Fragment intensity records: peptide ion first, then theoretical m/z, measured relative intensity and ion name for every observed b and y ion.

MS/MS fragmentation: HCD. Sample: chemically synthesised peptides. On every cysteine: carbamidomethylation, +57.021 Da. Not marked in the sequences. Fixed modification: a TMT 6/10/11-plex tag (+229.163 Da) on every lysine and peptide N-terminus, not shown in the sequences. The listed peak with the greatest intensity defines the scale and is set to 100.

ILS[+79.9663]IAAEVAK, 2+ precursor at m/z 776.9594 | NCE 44
343.2543 | 100.0 b1;
376.2757 | 62.0 y1;
447.3128 | 50.0 y2;
456.3383 | 32.0 b2;
546.3813 | 27.0 y3;
675.4238 | 11.0 y4;
746.4610 | 15.0 y5;
817.4981 | 15.0 y6;
930.5822 | 4.0 y7

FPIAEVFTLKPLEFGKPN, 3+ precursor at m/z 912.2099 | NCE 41
230.1135 | 10.0 y2;
377.2386 | 100.0 b1;
474.2914 | 8.0 b2;
587.3714 | 17.0 y3;
644.3929 | 8.0 y4;
658.4125 | 9.0 b4;
744.4529 | 4.0 y9(2+);
787.4551 | 21.0 b5;
791.4613 | 8.0 y5;
800.9950 | 1.0 y10(2+);
802.9944 | 9.0 b10(2+);
851.5188 | 2.0 y11(2+);
886.5236 | 10.0 b6;
920.5039 | 4.0 y6;
925.0530 | 1.0 y12(2+);
972.5842 | 2.0 b13(2+);
1033.5880 | 6.0 y7;
1074.6271 | 2.0 y15(2+);
1130.6407 | 15.0 y8;
1134.6396 | 4.0 b8;
1179.6956 | 1.0 y17(2+);
1247.7238 | 1.0 b9

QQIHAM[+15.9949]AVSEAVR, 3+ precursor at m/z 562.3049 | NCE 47
175.1190 | 31.2 y1;
274.1874 | 2.1 y2;
345.2245 | 12.9 y3;
358.2288 | 36.5 b1;
368.7188 | 35.5 b4(2+);
404.2374 | 15.1 b5(2+);
474.2671 | 4.3 y4;
477.7551 | 11.8 b6(2+);
486.2874 | 100.0 b2;
513.2736 | 3.2 b7(2+);
561.2991 | 15.1 y5;
599.3714 | 52.7 b3;
660.3675 | 9.7 y6;
731.4046 | 16.1 y7;
736.4304 | 4.3 b4;
807.4675 | 1.1 b5

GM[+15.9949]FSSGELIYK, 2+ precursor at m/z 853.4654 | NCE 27
287.1917 | 14.0 b1;
376.2757 | 86.0 y1;
434.2271 | 24.0 b2;
539.3391 | 100.0 y2;
581.2955 | 7.0 b3;
652.4232 | 29.0 y3;
668.3275 | 15.0 b4;
755.3596 | 11.0 b5;
765.5072 | 41.0 y4;
941.4236 | 26.0 b7;
951.5712 | 22.0 y6;
1038.6033 | 23.0 y7;
1054.5077 | 18.0 b8;
1125.6353 | 23.0 y8;
1167.5917 | 34.0 b9;
1272.7037 | 16.0 y9;
1330.6550 | 17.0 b10

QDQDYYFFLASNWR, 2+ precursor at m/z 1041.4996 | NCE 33
175.1190 | 28.0 y1;
358.2288 | 41.0 b1;
361.1983 | 14.0 y2;
473.2557 | 100.0 b2;
475.2412 | 5.0 y3;
562.2732 | 12.0 y4;
601.3143 | 17.0 b3;
633.3104 | 19.0 y5;
716.3412 | 96.0 b4;
746.3944 | 14.0 y6;
879.4046 | 28.0 b5;
893.4628 | 17.0 y7;
1040.5312 | 16.0 y8;
1042.4679 | 81.0 b6;
1189.5364 | 27.0 b7;
1203.5946 | 12.0 y9;
1336.6047 | 18.0 b8;
1366.6578 | 46.0 y10;
1449.6888 | 10.0 b9;
1481.6848 | 7.0 y11;
1520.7260 | 8.0 b10;
1609.7434 | 16.0 y12;
1724.7704 | 6.0 y13

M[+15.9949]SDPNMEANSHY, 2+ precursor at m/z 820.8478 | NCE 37
319.1401 | 100.0 y2;
377.2056 | 11.0 b1;
406.1721 | 32.0 y3;
464.2376 | 6.0 b2;
520.2150 | 16.0 y4;
579.2646 | 78.0 b3;
591.2521 | 21.0 y5;
676.3173 | 11.0 b4;
720.2947 | 7.0 y6;
790.3603 | 84.0 b5;
851.3352 | 8.0 y7;
921.4008 | 25.0 b6;
1050.4434 | 32.0 b7;
1062.4309 | 48.0 y9;
1121.4805 | 14.0 b8;
1177.4579 | 11.0 y10;
1235.5234 | 18.0 b9;
1322.5554 | 13.0 b10